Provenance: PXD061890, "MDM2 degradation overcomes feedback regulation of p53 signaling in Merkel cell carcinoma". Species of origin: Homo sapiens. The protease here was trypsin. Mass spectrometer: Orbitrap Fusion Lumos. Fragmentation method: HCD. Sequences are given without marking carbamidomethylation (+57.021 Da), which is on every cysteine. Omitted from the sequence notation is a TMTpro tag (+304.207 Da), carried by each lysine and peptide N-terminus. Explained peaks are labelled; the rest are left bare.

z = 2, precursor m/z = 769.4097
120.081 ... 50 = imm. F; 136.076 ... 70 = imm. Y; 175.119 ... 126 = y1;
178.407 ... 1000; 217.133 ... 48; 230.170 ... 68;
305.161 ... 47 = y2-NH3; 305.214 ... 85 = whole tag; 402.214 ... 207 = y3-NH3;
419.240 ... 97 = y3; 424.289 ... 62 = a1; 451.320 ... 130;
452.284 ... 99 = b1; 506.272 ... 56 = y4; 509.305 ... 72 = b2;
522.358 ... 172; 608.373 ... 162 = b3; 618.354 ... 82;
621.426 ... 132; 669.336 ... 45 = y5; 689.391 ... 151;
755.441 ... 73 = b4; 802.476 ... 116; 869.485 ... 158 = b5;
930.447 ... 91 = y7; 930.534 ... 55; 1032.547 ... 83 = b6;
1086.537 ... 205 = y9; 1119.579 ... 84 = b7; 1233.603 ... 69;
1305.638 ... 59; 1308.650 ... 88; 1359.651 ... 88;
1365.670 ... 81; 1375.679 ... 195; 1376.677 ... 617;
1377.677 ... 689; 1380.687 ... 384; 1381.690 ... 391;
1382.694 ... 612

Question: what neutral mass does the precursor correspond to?
1536.805 Da = 2 × (m/z − 1.00728).

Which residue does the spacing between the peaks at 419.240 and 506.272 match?
The distance between the peaks is 87.032, which fits the residue mass of serine (S), 87.032.

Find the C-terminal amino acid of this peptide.
Arginine, written R.

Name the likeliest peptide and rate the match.
FGVFNYSPFR
Confidence: 99%
Not ruled out: none in contention